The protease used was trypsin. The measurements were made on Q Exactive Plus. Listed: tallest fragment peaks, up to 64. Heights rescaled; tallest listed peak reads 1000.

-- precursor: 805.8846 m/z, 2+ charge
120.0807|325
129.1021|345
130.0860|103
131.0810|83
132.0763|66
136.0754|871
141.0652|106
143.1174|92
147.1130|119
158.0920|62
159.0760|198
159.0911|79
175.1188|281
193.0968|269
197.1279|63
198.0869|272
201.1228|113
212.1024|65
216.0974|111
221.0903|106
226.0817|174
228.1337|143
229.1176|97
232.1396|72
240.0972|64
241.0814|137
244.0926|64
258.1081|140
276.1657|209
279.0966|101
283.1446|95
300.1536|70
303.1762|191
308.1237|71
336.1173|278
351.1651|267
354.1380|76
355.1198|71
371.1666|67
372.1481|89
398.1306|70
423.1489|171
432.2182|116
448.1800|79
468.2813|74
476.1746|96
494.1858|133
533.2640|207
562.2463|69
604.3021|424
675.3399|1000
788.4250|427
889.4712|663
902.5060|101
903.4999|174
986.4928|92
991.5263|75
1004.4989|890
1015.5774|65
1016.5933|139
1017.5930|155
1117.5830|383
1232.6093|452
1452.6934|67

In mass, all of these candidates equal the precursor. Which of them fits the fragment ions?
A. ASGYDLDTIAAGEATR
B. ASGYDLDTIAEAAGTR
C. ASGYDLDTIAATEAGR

C - ASGYDLDTIAATEAGR.

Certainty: almost certain, 99%
Explained peaks: y(7) = 675.3399, y(10) = 1004.4989, imm(Y) = 136.0754, y(9) = 889.4712, y(12) = 1232.6093, y(8) = 788.4250, y(6) = 604.3021, y(11) = 1117.5830, y(1) = 175.1188, GYD internal = 336.1173, b(3)-H2O = 198.0869, GY-CO internal = 193.0968, y(5) = 533.2640, b(2) = 159.0760, y(3) = 303.1762, SGYD internal = 423.1489, EAG internal = 258.1081, b(5) = 494.1858, y(4) = 432.2182, DL-CO internal = 201.1228, b(3) = 216.0974, GY internal = 221.0903, b(2)-H2O = 141.0652, YD internal = 279.0966, DL internal = 229.1176, b(5)-H2O = 476.1746, y(10)-H2O = 986.4928, a(2) = 131.0810, y(2) = 232.1396, SGY internal = 308.1237, y(14) = 1452.6934, EAG-H2O internal = 240.0972, y(1)-NH3 = 158.0920